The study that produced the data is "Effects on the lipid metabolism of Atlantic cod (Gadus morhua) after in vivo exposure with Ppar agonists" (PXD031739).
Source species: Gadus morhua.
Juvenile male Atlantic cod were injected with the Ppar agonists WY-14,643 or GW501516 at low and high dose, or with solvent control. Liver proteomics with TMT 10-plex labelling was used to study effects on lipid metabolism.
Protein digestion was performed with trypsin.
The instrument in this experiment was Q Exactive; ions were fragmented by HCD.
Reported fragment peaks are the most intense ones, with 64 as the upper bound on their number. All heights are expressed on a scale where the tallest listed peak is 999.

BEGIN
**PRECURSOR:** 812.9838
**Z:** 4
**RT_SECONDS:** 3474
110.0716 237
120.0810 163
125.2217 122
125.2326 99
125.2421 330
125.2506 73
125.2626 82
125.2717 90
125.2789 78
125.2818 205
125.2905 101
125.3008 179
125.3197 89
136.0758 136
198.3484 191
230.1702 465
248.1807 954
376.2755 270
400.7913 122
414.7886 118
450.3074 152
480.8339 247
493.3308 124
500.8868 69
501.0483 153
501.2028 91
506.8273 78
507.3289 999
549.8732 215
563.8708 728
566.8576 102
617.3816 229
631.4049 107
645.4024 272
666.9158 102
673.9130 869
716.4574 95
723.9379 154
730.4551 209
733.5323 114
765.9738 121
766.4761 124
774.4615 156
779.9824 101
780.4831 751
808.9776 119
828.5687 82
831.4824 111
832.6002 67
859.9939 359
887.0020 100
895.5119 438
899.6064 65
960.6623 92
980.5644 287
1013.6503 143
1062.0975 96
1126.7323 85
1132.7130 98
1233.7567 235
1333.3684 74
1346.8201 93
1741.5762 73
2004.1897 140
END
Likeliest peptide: [+229.1629]-K[+229.1629]AGIANLYGIAGNTNVTGDQVK[+229.1629]K[+229.1629] (confidence 0.99)
Calculated mass: 3247.9064 Da
Share of listed intensity explained: 60%
Protein match: Fructose-1,6-bisphosphatase 1 (fbp1b, A0A8C4Z721)
Protein positions: 97-119
Measured neutral mass: 3247.906 Da
Stretches of unproven order: K1-I4, G18-D19
Ion assignments: y1 +K[+229.1629] at 376.2755; y2 +K[+229.1629] at 733.5323; y3 +V at 832.6002; y4 +Q at 960.6623; y4^2 at 480.8339; y6 +GD at 1132.7130; y6^2 at 566.8576; y7 +T at 1233.7567; y7^2 at 617.3816; y8^2 +V at 666.9158; y9^2 +N at 723.9379; y10^2 +T at 774.4615; y11^2 +N at 831.4824; y12^2 +G at 859.9939; y13^2 +A at 895.5119; y15^2 +GI at 980.5644; y16^2 +Y at 1062.0975; b4 at 828.5687; b4^2 at 414.7886; b5 +A at 899.6064; b5^2 at 450.3074; b6 +N at 1013.6503; b6^2 at 507.3289; b7 +L at 1126.7323; b7^2 at 563.8708; b8^2 +Y at 645.4024; b9 +G at 1346.8201; b9^2 at 673.9130; b10^2 +I at 730.4551; b11^2 +A at 765.9738; y13-NH3^2 at 887.0020; imm. Y at 136.0758; tag ion at 230.1702; b11^2 M+1 at 766.4761